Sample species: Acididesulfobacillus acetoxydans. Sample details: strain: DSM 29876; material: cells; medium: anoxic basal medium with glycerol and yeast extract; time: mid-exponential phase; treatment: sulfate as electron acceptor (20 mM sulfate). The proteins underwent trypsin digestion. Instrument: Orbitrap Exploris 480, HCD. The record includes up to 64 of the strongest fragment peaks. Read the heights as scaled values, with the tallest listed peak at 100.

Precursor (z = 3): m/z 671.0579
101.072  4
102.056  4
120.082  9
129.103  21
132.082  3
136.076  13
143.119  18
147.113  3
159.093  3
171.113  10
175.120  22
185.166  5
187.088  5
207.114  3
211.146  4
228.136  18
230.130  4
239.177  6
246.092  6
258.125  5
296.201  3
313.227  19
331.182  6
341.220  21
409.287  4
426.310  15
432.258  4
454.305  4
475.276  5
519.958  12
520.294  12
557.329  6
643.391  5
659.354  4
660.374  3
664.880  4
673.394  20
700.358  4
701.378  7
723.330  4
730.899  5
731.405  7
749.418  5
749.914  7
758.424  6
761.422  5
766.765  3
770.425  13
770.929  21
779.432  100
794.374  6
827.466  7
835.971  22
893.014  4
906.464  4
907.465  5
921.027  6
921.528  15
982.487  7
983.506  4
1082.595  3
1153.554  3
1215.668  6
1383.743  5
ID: GLGLLPDSGLVLRPEYRR
Confidence: strong, 90%
Elemental formula: C90H151N27O25 | Calculated monoisotopic mass: 2010.1374 Da | Bond coverage: 7 of 17 | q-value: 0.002 | From protein: Hydrogenase expression/formation protein HypD (DEACI_0829, A0A8S0XVB3) | Stretches of unproven order: G1-L2, S8-R17
Explained peaks: 175.120 -> y1; 673.394 -> y11++; 730.899 -> y12++; 779.432 -> y13++; 835.971 -> y14++; 921.027 -> y16++; 171.113 -> b2; 228.136 -> b3; 341.220 -> b4; 454.305 -> b5; 664.880 -> y11-NH3++; 770.425 -> y13-H2O++; 827.466 -> y14-NH3++; 143.119 -> a2; 313.227 -> a4; 426.310 -> a5; 211.146 -> int. LP; 102.056 -> E immonium; 136.076 -> Y immonium; 731.405 -> y12++ iso1; 770.929 -> y13-H2O++ iso1